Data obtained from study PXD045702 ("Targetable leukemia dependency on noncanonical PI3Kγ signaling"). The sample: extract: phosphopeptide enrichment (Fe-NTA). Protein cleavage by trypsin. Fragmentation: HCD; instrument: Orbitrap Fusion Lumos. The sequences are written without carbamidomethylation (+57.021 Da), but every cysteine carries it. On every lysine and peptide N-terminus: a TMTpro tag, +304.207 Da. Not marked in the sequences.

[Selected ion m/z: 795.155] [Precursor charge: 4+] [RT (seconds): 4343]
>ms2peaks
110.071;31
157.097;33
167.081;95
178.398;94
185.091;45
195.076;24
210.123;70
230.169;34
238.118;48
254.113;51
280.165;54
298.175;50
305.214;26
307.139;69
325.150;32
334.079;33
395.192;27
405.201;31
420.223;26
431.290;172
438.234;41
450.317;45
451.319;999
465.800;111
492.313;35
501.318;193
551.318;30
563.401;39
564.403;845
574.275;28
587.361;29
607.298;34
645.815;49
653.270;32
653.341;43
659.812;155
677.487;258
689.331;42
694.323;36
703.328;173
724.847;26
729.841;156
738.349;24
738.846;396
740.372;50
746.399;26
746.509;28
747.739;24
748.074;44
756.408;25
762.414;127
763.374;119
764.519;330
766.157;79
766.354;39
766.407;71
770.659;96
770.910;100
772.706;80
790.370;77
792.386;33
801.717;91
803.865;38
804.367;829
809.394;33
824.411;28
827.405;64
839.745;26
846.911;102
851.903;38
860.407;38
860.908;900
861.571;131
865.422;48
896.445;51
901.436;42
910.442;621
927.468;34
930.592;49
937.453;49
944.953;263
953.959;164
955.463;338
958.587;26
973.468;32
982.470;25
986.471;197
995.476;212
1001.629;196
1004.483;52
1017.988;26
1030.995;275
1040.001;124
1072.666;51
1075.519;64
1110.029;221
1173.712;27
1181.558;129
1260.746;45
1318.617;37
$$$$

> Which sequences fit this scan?
- SSSSSSQPEHSAMLVSTAAS(ph)PSLIK, very high

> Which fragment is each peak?
110.071 (imm H), 157.097 (internal PS-CO), 167.081 (internal PS-H2O), 185.091 (internal PS), 280.165 (internal PSL-H2O), 298.175 (internal PSL), 305.214 (tag ion), 431.290 (y5^2), 451.319 (y1), 465.800 (y6-H3PO4^2), 501.318 (y7-H3PO4^2), 564.403 (y2), 587.361 (y9-H3PO4^2), 653.270 (internal PEHSAM), 653.341 (b4), 659.812 (b10^2), 677.487 (y3), 694.323 (b11-H2O^2), 703.328 (b11^2), 729.841 (b12-H2O^2), 738.846 (b12^2), 740.372 (b5), 746.509 (y4-H2O), 764.519 (y4), 770.659 (prec-H3PO4^4), 770.910 (prec-H3PO4^4 iso1), 804.367 (b13^2), 809.394 (b6-H2O), 827.405 (b6), 851.903 (b14-H2O^2), 860.908 (b14^2), 861.571 (y5), 901.436 (b15-H2O^2), 910.442 (b15^2), 927.468 (a7), 930.592 (y6-H3PO4), 937.453 (b7-H2O), 944.953 (b16-H2O^2), 953.959 (b16^2), 955.463 (b7), 995.476 (b17-H2O^2), 1001.629 (y7-H3PO4), 1004.483 (b17^2), 1030.995 (b18-H2O^2), 1040.001 (b18^2), 1072.666 (y8-H3PO4), 1075.519 (b19^2), 1110.029 (b20-H3PO4^2), 1173.712 (y9-H3PO4), 1181.558 (b9), 1260.746 (y10-H3PO4), 1318.617 (b10)

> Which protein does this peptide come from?
Lamina-associated polypeptide 2, isoform alpha (TMPO, P42166), residues 291 to 315.

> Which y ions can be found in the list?
y1, y2, y3, y4 and y5.